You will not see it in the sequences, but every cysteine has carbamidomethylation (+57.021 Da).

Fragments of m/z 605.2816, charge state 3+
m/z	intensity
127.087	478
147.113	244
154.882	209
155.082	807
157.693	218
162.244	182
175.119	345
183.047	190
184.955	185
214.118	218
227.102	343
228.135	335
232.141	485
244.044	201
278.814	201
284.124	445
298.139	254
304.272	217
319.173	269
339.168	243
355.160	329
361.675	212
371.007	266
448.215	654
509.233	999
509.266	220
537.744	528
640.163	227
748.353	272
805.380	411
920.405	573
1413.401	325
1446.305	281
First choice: GPEAANVTGPN(+0.98)GSNVEGSR, almost certain
Modifications: deamidation on N11
Calculated mass: 1812.8238 Da
Precursor mass error: -0.5 ppm
Backbone bonds with an ion: 11 of 18
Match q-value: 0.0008
Observed mass: 1812.823 Da
Order not fixed by the main ion series: G1-P2, A5-T8, S13-V15, G17-S18
Marked peaks: 127.087 = a2 | 155.082 = b2 | 175.119 = y1 | 214.118 = internal NV | 227.102 = internal PE | 284.124 = b3 | 298.139 = internal PEA | 319.173 = y3 | 355.160 = b4 | 448.215 = y4 | 509.233 = y10^2 | 537.744 = y11^2 | 748.353 = y7 | 805.380 = y8 | 920.405 = y9

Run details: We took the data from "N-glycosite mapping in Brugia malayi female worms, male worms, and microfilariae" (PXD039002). Sample: Brugia malayi. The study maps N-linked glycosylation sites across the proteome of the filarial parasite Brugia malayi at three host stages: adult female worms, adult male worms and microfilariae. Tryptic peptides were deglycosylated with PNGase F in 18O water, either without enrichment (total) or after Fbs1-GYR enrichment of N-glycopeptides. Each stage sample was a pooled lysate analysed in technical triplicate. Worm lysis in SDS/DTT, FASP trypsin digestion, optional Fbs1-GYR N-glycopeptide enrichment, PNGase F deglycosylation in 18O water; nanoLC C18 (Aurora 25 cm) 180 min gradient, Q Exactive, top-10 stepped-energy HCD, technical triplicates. Experimental condition: material: whole worms; time: adult male; treatment: PNGase F deglycosylation in 18O water; extract: total tryptic peptides (no enrichment). Protease: trypsin. The instrument in this experiment was Q Exactive.